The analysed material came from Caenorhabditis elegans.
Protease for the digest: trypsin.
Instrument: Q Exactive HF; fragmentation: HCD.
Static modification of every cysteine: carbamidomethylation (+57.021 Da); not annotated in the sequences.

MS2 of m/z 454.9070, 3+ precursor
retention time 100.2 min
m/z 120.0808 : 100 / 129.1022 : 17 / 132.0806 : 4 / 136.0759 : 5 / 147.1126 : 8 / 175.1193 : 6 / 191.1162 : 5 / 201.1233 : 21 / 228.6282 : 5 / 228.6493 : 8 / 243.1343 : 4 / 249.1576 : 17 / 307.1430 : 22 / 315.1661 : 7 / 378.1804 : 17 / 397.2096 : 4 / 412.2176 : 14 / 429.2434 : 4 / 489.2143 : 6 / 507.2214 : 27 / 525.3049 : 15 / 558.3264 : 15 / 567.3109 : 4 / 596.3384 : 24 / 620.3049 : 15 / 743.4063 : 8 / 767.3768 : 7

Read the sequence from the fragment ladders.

In neutral form, the 3+ precursor at m/z 454.9070 has a mass of 1361.699 Da.

We read the y series from the C-terminus, starting from water plus a proton (19.018):
y1 147.1126: +128.0948 = K
y2 307.1430: +160.0304 = C(+57.02)
y3 378.1804: +71.0374 = A
y4 507.2214: +129.0410 = E
y5 620.3049: +113.0835 = L/I
y6 767.3768: +147.0719 = F
From the final y ion to the full peptide (MH+): 595.33 = residues not identified by this step

b ions, from the N-terminus, starting at a proton (1.007):
b? 315.1661: +314.1588 = a mass that would fit K + W
b? 412.2176: +97.0515 = P
b? 525.3049: +113.0873 = L/I
b? 596.3384: +71.0335 = A
b? 743.4063: +147.0679 = F

These steps get as far as {314.1588}PLAFLEACK, leaving the gaps open. L is written for L/I.

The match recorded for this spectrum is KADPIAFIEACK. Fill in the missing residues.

The gap of 314.1588 is KAD, calculated 314.159.
Peptide mass: 1361.701 Da (calculated).

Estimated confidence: high, 99%
Interpreted peaks: F immonium (120.0808), y1-18 (129.1022), y1 (147.1126), int. IE (243.1343), y2 (307.1430), b3 (315.1661), y3 (378.1804), int. ADPI (397.2096), b4 (412.2176), y4-18 (489.2143), y4 (507.2214), b5 (525.3049), b6 (596.3384), y5 (620.3049), b7 (743.4063), y6 (767.3768)